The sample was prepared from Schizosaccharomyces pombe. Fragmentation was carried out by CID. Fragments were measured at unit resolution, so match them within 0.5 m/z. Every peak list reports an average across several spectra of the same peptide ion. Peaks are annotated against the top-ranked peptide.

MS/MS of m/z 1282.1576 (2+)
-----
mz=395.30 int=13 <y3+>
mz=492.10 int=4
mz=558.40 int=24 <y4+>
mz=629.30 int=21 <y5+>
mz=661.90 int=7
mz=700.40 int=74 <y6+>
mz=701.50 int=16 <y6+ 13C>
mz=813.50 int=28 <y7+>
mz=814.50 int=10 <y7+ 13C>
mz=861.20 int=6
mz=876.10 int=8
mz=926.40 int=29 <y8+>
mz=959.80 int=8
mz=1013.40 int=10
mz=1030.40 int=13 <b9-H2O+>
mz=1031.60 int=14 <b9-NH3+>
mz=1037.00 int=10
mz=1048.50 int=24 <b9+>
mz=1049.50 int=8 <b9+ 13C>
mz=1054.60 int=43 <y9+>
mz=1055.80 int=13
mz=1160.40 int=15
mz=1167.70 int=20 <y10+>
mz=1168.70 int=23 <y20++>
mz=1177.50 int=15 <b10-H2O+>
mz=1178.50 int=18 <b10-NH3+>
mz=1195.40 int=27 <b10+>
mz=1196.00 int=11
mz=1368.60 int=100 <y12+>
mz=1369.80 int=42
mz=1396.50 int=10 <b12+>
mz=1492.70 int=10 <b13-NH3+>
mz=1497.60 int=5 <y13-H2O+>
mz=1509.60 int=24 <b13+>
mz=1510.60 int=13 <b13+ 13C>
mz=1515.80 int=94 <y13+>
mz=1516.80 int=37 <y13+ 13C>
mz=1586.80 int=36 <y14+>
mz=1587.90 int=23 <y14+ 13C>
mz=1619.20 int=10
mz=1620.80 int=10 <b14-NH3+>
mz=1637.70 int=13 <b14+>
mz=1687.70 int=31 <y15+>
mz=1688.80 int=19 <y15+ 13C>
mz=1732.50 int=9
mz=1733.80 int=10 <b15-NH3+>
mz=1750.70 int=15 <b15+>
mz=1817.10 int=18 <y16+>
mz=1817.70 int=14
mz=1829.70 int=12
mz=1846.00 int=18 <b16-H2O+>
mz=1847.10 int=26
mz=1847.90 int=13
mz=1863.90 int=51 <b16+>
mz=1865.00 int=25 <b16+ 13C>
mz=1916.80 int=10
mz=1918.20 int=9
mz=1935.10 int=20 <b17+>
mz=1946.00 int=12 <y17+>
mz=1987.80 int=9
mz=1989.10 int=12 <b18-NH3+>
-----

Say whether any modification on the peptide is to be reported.
No, nothing to report.

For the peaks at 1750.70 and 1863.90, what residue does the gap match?
Gap 113.20: leucine or isoleucine (L/I), residue mass 113.08.

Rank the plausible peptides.
VQYLNEETAFSNIQLIAAYFTK - firm

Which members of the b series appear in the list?
b9, b10, b12, b13, b14, b15, b16 and b17.